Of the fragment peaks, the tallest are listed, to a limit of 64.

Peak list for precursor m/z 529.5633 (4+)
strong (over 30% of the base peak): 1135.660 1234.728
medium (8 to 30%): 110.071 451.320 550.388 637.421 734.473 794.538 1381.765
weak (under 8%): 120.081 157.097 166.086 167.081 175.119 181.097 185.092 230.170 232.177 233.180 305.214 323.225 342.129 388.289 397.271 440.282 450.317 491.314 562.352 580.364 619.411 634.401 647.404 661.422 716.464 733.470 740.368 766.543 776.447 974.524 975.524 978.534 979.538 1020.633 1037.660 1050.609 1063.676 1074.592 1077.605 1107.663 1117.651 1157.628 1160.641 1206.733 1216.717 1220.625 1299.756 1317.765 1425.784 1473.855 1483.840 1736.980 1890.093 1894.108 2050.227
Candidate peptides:
  [TMTpro]-GK[TMTpro]PEDVM[Oxidation]PSVK[TMTpro] 99%
Mods: a TMTpro tag on the N-terminus, a TMTpro tag on K2, oxidation on M7 and a TMTpro tag on K11; Elemental formula: C75[13C]21H162N16[15N]6O27S; Monoisotopic mass: 2114.2227 Da; Precursor error: +0.7 ppm; Bonds covered: 8 of 10; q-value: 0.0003; Protein match: Ubiquitin domain-containing protein UBFD1 (Ubfd1, A6I8V8); Position in protein: 256-266; Organism: Rattus norvegicus; Residues the ladder does not order: G1-K2, P3-E4
Peak assignments: 451.320 is y1, 550.388 is y2, 637.421 is y3, 734.473 is y4, 794.538 is b2, 1020.633 is b4, 1135.660 is b5, 1234.728 is b6, 1381.765 is b7, 619.411 is y3-H2O, 716.464 is y4-H2O, 1160.641 is y8-CH4SO, 1736.980 is y10-NH3, 1117.651 is b5-H2O, 1216.717 is b6-H2O, 1317.765 is b7-CH4SO, 766.543 is a2, 1107.663 is a5, 1206.733 is a6, 157.097 is internal-PS-CO, 167.081 is internal-PS-H2O, 185.092 is internal-PS, 342.129 is internal-PED, 305.214 is intact tag

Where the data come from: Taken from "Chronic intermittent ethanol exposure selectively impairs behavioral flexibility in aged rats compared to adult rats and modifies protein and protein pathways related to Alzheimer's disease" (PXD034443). The sample was obtained from Rattus norvegicus. The sample: material: hippocampus; time: aged (70 weeks old at start); tmt mix: ethanol gavage and water gavage rats; fraction: 17. The proteins had been digested by trypsin. Instrument: Q Exactive HF.